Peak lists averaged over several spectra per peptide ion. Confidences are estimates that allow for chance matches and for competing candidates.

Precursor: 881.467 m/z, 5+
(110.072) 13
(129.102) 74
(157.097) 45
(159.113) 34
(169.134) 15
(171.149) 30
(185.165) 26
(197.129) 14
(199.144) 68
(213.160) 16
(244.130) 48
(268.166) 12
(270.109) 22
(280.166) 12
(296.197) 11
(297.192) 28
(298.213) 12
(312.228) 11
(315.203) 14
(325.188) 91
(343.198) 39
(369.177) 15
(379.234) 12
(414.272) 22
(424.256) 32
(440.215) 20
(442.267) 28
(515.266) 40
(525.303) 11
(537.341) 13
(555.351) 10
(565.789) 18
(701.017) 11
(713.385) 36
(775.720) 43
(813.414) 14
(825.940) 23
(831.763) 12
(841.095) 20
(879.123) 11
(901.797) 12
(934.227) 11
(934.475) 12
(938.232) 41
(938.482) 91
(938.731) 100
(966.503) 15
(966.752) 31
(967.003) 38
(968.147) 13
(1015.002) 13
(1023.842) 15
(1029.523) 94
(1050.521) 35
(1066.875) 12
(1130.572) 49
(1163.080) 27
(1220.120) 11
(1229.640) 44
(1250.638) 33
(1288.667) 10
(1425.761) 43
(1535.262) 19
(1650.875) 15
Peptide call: GVSVVVLPGDVALKPAPEGATTHWYHAPQPVVTPEEEELRK - highly likely, 90%
Molecular formula: C200H312N52O60
Share of listed intensity explained: 63%
Ion assignments: 1029.523 y8 | 325.188 b4-H2O | 129.102 a2 | 199.144 int. VV | 1130.572 y9 | 244.130 b3 | 157.097 b2 | 1229.640 y10 | 1425.761 y12 | 515.266 y8²⁺ | 343.198 b4 | 713.385 y12²⁺ | 1250.638 y34³⁺ | 424.256 b5-H2O | 171.149 int. VV-CO | 442.267 b5 | 297.192 int. KPA | 185.165 int. VL-CO | 825.940 y14²⁺ | 414.272 a5 | 270.109 int. PGD | 440.215 int. PGDVA | 1535.262 y27²⁺ | 565.789 y9²⁺ | 213.160 int. VL | 1023.842 y27³⁺ | 1650.875 y14 | 369.177 int. PGDV | 169.134 int. PV-CO | 197.129 int. PV | 315.203 a4 | 110.072 imm(H) | 298.213 int. VVV | 268.166 int. LPG | 312.228 int. VVL | 296.197 int. PVV

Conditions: The sample was taken from Escherichia coli. Tandem mass spectra were obtained by HCD.